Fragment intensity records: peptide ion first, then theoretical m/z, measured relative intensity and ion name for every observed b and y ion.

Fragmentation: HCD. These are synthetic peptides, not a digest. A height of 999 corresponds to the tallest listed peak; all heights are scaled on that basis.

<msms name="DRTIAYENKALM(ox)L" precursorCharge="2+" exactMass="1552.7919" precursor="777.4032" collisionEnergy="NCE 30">
<masses>272.135 279.137 392.221 486.267 546.278 557.304 581.796 591.353 638.338 705.396 711.856 719.890 720.367 849.410 963.453 1091.548 1162.585 1275.669</masses>
<heights>77 922 384 230 154 384 999 154 768 154 384 461 768 538 461 538 461 384</heights>
<label>"b2" "y2" "y3" "b4" "b9²⁺" "b5" "b10²⁺" "y5" "b11²⁺" "y6" "b12²⁺" "y12²⁺" "b6" "b7" "b8" "b9" "b10" "b11"</label>
</msms>

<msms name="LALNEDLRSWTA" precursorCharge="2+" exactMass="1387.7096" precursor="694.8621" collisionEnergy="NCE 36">
<masses>185.128 191.103 298.213 620.315 733.399 848.426 925.510 977.469 1012.542 1091.512 1198.621 1204.596 1275.633</masses>
<heights>709 270 70 190 939 460 60 500 70 999 30 490 240</heights>
<label>"b2" "y2" "b3" "y5" "y6" "y7" "b8" "y8" "b9" "y9" "b10" "y10" "y11"</label>
</msms>

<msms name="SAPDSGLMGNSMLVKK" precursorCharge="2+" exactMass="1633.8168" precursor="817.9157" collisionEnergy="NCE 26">
<masses>147.113 159.076 275.208 374.276 487.360 628.294 632.841 738.881 759.334 774.400 819.476 876.497 1007.538 1120.622 1177.643 1264.675 1379.702 1476.755</masses>
<heights>30 10 60 20 20 30 70 999 10 40 10 100 100 20 50 40 20 20</heights>
<label>"y1" "b2" "y2" "y3" "y4" "b7" "y12²⁺" "y14²⁺" "b8" "y15²⁺" "y7" "y8" "y9" "y10" "y11" "y12" "y13" "y14"</label>
</msms>

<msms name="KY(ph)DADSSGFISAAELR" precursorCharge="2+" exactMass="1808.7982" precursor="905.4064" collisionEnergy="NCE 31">
<masses>175.119 288.203 372.132 417.246 487.159 488.283 558.196 559.320 646.352 673.223 759.436 760.255 847.287 906.504 963.526 1050.558 1051.377 1137.590 1164.461 1251.493 1252.617 1323.654 1393.567 1438.681 1522.610 1681.711</masses>
<heights>350 490 350 140 410 210 210 200 699 649 460 120 40 210 579 490 120 999 220 40 500 440 40 410 70 110</heights>
<label>"y1" "y2" "b2" "y3" "b3" "y4" "b4" "y5" "y6" "b5" "y7" "b6" "b7" "y8" "y9" "y10" "b9" "y11" "b10" "b11" "y12" "y13" "b13" "y14" "b14" "y15"</label>
</msms>

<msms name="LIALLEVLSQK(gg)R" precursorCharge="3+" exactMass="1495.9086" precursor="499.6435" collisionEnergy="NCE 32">
<masses>175.119 227.175 298.213 316.677 373.219 411.297 417.257 422.754 487.275 524.381 543.817 545.315 600.359 632.347 635.878 653.423 692.420 745.432 752.492 844.500 973.543 1086.627</masses>
<heights>70 280 280 40 50 70 100 40 20 40 100 190 30 999 80 70 10 719 30 410 380 150</heights>
<label>"y1" "b2" "b3" "y4²⁺" "y5²⁺" "b4" "y2" "y6²⁺" "y7²⁺" "b5" "y8²⁺" "y3" "y9²⁺" "y4" "y10²⁺" "b6" "y11²⁺" "y5" "b7" "y6" "y7" "y8"</label>
</msms>

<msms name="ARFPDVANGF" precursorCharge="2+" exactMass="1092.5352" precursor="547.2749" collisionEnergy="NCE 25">
<masses>166.086 223.108 228.146 294.150 337.151 343.685 375.214 379.203 408.188 436.225 464.735 472.267 507.256 587.294 686.362 719.336 757.399 866.404 871.442 928.464</masses>
<heights>579 410 80 10 100 60 100 130 30 60 230 20 10 430 929 10 999 50 460 330</heights>
<label>"y1" "y2" "b2" "b5²⁺" "y3" "b6²⁺" "b3" "b7²⁺" "y4" "b8²⁺" "b9²⁺" "b4" "y5" "b5" "b6" "y7" "b7" "y8" "b8" "b9"</label>
</msms>

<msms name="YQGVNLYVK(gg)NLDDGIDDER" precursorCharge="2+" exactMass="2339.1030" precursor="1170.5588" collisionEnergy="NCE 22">
<masses>175.119 292.129 304.162 349.151 419.188 448.219 534.215 562.262 647.333 675.346 704.321 819.348 833.389 838.409 889.931 934.375 937.478 946.953 996.487 1024.998 1047.459 1179.616 1293.659 1403.640 1406.743 1502.708 1521.770 1636.797 1665.771 1778.856 1892.898</masses>
<heights>210 200 739 160 300 300 380 210 110 669 999 659 70 400 70 589 519 400 150 859 310 669 170 919 190 470 170 240 500 100 180</heights>
<label>"y1" "b2" "y2" "b3" "y3" "b4" "y4" "b5" "b10²⁺" "b6" "y6" "y7" "y13²⁺" "b7" "y14²⁺" "y8" "b8" "y15²⁺" "y16²⁺" "y17²⁺" "y9" "b9" "b10" "y11" "b11" "y12" "b12" "b13" "y13" "y14" "y15"</label>
</msms>

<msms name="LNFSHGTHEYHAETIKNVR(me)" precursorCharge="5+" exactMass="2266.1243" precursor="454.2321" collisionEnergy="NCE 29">
<masses>189.135 228.134 265.674 288.203 322.216 361.209 372.740 402.246 415.563 472.780 504.264 530.341 537.946 541.309 556.953 602.640 622.841 631.650 643.425 680.673 687.362 744.473 755.892 806.416 834.926 873.515 944.552</masses>
<heights>270 250 190 120 40 120 240 949 240 390 220 739 150 699 689 719 509 999 130 130 300 220 190 60 380 230 230</heights>
<label>"y1" "b2" "y4²⁺" "y2" "y5²⁺" "y9³⁺" "y6²⁺" "y3" "y10³⁺" "y8²⁺" "y12³⁺" "y4" "y13³⁺" "y9²⁺" "y14³⁺" "y15³⁺" "y10²⁺" "y16³⁺" "y5" "y17³⁺" "y11²⁺" "y6" "y12²⁺" "y13²⁺" "y14²⁺" "y7" "y8"</label>
</msms>

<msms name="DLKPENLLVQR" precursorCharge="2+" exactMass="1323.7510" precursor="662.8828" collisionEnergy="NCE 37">
<masses>175.119 229.118 303.178 402.246 484.780 515.330 548.827 628.414 742.457 871.500 968.552 1096.647</masses>
<heights>60 10 30 40 40 60 50 40 110 80 999 20</heights>
<label>"y1" "b2" "y2" "y3" "y8²⁺" "y4" "y9²⁺" "y5" "y6" "y7" "y8" "y9"</label>
</msms>